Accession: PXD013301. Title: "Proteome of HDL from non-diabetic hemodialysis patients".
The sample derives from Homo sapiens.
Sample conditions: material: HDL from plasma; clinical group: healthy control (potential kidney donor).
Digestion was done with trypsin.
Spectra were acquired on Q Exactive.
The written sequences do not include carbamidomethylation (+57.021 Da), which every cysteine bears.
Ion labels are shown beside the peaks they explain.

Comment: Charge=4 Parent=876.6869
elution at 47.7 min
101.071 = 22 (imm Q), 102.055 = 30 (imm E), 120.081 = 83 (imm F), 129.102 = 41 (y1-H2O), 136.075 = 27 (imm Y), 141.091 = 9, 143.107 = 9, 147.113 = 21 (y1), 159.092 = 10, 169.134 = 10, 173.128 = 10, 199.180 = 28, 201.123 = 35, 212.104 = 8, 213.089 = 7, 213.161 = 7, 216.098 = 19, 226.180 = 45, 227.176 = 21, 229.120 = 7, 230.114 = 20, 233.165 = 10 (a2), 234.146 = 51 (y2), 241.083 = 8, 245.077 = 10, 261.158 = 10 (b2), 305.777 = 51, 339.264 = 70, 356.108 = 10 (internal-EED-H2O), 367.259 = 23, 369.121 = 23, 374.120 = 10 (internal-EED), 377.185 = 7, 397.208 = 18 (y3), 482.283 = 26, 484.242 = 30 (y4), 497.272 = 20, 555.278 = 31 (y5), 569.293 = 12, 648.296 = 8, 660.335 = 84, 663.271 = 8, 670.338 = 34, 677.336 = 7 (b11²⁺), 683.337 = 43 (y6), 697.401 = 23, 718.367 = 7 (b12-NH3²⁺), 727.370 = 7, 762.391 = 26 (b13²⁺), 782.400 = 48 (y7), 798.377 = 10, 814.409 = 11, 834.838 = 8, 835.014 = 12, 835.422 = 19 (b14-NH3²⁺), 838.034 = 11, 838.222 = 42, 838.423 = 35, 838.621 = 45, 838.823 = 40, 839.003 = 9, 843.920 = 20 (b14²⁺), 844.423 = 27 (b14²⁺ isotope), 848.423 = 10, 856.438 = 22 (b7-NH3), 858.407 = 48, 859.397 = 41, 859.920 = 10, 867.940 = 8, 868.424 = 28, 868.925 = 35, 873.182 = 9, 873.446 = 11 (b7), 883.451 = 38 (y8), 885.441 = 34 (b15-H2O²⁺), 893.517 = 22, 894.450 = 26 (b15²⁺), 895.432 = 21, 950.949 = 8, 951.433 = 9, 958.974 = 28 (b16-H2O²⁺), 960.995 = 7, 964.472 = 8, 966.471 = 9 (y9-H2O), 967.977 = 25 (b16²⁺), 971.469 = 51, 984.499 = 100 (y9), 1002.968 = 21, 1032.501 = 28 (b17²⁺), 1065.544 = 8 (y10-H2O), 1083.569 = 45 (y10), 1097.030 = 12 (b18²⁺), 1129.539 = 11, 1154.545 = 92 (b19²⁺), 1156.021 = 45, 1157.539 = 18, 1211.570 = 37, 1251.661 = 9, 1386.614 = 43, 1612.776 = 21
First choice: FLFPRPDQQHSVAYTFEEDIVTTVQASYSK (prob. 0.99)
Modifications: none | Calculated mass: 3502.7045 Da | Bonds covered: 20 of 29 | Source protein: Cholesteryl ester transfer protein (CETP, P11597) | Residues: 365-394 | Protein's organism: Homo sapiens | Residues whose order the peaks leave open: F1-L2, F3-D7, Q8-S11, V12-A13